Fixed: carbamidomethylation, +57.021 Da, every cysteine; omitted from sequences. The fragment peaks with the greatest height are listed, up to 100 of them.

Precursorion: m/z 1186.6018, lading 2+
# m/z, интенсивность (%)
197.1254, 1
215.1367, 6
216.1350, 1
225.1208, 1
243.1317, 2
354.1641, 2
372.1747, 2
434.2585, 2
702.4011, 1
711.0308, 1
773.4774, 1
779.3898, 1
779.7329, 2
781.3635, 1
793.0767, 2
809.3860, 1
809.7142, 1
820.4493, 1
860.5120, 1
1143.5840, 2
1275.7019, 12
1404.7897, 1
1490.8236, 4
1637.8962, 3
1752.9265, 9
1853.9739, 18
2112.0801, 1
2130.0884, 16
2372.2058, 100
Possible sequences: {"EIEFTDFSKPGNFVDVISVTK": "near certain, 99%"}
Molecular formula: C109H166N24O35
Calculated monoisotopic mass: 2371.1947 Da
Error: -2.4 ppm
Intensity explained: 91%
Backbone bonds with an ion: 10 of 20
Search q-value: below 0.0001
Protein match: 50S ribosomal protein L3 (CPM_1570, A0A1N5W1G5)
Neutral mass: 2371.189 Da
Fragment annotation: y4 (434.2585), y8 (860.5120), y12 (1275.7019), y13^2+ (702.4011), y14 (1490.8236), y15 (1637.8962), y16 (1752.9265), y17 (1853.9739), y19 (2130.0884), b2 (243.1317), b3 (372.1747), y19-H2O (2112.0801), b2-H2O (225.1208), b3-H2O (354.1641), a2 (215.1367), p (2372.2058), SK internal (216.1350)

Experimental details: Origin (species): Cuniculiplasma divulgatum. For digestion, trypsin was used.